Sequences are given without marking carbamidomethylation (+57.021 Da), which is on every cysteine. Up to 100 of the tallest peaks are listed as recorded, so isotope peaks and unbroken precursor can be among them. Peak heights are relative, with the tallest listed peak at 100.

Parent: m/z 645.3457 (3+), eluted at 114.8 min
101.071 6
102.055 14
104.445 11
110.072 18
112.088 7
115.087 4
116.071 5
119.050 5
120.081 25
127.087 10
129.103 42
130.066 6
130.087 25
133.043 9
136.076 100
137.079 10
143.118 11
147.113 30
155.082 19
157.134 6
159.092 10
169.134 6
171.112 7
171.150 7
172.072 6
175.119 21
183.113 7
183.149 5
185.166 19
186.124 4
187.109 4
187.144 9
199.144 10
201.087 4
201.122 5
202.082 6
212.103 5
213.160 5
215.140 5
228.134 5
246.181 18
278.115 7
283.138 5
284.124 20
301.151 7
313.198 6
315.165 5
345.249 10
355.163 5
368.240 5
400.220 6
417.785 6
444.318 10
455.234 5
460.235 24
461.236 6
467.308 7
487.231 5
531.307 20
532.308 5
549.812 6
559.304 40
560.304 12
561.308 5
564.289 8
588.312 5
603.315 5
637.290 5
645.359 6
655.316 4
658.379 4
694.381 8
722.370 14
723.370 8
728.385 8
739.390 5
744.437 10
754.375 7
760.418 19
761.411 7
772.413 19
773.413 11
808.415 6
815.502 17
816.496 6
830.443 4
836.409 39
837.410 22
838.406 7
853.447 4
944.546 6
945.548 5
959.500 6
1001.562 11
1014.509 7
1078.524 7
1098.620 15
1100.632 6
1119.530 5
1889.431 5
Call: RVGM[Oxidation]VYNPGEANSVVVVK (0.99)
Mods: oxidation on M4
Formula: C84H140N24O26S
Theoretical neutral mass: 1933.0091 Da
Precursor error: +3.2 ppm
Explained intensity: 60%
Bond coverage: 12 of 17
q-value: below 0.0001
Species: Bordetella bronchiseptica
Neutral mass: 1933.015 Da
Peak labels: 102.055 = imm(E); 112.088 = imm(R-NH3); 120.081 = b2-NH3^2; 129.103 = y1-H2O; 130.087 = y1-NH3; 136.076 = imm(Y); 137.079 = imm(Y) isotope; 147.113 = y1; 246.181 = y2; 283.138 = internal NSV-H2O; 284.124 = internal PGE; 301.151 = internal NSV; 313.198 = b3; 345.249 = y3; 355.163 = internal PGEA; 400.220 = internal NSVV; 444.318 = y4; 460.235 = b4; 461.236 = b4 isotope; 487.231 = b9-NH3^2; 531.307 = a5; 532.308 = a5 isotope; 549.812 = y11^2; 559.304 = b5; 560.304 = b5 isotope; 561.308 = b5 2nd isotope; 722.370 = b6; 723.370 = b6 isotope; 772.413 = b7-CH4SO; 773.413 = b7-CH4SO isotope; 808.415 = a7; 815.502 = y8; 836.409 = b7; 837.410 = b7 isotope; 838.406 = b7 2nd isotope; 944.546 = y9; 945.548 = y9 isotope; 1001.562 = y10; 1098.620 = y11; 1119.530 = b10

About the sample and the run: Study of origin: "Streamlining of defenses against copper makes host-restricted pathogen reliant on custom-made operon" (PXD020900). Taxon: Bordetella bronchiseptica. Sample details: material: cells; medium: Stainer-Scholte medium. The sample was digested using trypsin. Tandem mass spectra were obtained on Q Exactive.